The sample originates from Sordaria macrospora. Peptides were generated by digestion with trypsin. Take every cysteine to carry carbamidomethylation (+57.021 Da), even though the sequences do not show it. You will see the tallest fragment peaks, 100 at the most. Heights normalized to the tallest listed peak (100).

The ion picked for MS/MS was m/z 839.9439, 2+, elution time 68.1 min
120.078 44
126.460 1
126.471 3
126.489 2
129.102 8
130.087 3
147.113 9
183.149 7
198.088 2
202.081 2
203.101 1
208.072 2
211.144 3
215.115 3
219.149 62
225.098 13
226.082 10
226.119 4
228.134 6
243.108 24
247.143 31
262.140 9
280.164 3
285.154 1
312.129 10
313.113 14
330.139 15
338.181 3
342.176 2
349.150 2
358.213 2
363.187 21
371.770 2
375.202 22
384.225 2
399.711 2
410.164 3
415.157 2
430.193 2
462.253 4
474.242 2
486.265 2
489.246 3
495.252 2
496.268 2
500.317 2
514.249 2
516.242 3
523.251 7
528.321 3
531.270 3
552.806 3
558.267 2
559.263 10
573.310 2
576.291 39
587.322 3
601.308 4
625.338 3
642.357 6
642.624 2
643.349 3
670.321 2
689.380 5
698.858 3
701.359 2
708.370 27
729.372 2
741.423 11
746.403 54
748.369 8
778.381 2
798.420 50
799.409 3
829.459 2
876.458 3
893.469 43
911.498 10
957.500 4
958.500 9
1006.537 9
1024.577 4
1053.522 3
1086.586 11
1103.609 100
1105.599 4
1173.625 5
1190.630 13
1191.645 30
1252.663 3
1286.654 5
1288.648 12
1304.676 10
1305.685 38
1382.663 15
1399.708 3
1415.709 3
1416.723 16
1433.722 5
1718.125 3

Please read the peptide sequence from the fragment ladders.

The neutral mass of the precursor (m/z 839.9439, 2+) is 1677.873 Da.

y series, read from the C-terminus, beginning at water plus a proton (19.018):
y1 147.113: +128.095 = K
y2 262.140: +115.027 = D
y3 363.187: +101.047 = T
y4 462.253: +99.066 = V
y5 576.291: +114.038 = N
y6 689.380: +113.089 = L/I
y7 746.403: +57.023 = G
y8 893.469: +147.066 = F
y9 1006.537: +113.068 = L/I
y11 1190.630: +184.093 = a gap, perhaps P + S
y12 1304.676: +114.046 = N
From the last y ion up to MH+: 374.20 = residues left unassigned

Reading from the N-terminal end, the b series starts at a proton (1.007):
b2 247.143: +246.136 = a gap, perhaps F + V
b3 375.202: +128.059 = Q
b4 489.246: +114.044 = N

These singly charged ions give only part of the sequence: {246.136}QN{184.093}LFGLNVTDK. L stands for leucine or isoleucine, which have the same mass.

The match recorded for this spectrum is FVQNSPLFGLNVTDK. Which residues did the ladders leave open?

246.136 Da is FV, whose residues add up to 246.137.
184.093 Da is SP, whose residues add up to 184.085.
The whole peptide comes to 1677.873 Da, against 1677.873 measured.

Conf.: 0.99
Marked peaks: 219.149 -> a2 | 746.403 -> y7 | 120.078 -> imm. F | 893.469 -> y8 | 576.291 -> y5 | 247.143 -> b2 | 708.370 -> y13-NH3²⁺ | 243.108 -> int. QN | 375.202 -> b3 | 363.187 -> y3 | 330.139 -> int. QNS | 1190.630 -> y11 | 1086.586 -> y10-NH3 | 559.263 -> y5-NH3 | 312.129 -> int. QNS-H2O | 1304.676 -> y12 | 1006.537 -> y9 | 147.113 -> y1 | 262.140 -> y2 | 129.102 -> y1-H2O | 183.149 -> int. PL-CO | 642.357 -> int. PLFGLN | 228.134 -> int. VQ | 1286.654 -> y12-H2O | 689.380 -> y6 | 1173.625 -> y11-NH3 | 462.253 -> y4 | 211.144 -> int. PL | 1415.709 -> y13-NH3 | 489.246 -> b4 | 876.458 -> y8-NH3 | 130.087 -> y1-NH3 | 215.115 -> int. QN-CO | 202.081 -> int. NS | 430.193 -> int. NVTD | 729.372 -> y7-NH3 | 558.267 -> b5-H2O | 384.225 -> int. GLNV | 358.213 -> int. PLF | 342.176 -> int. VQN | 285.154 -> int. GLN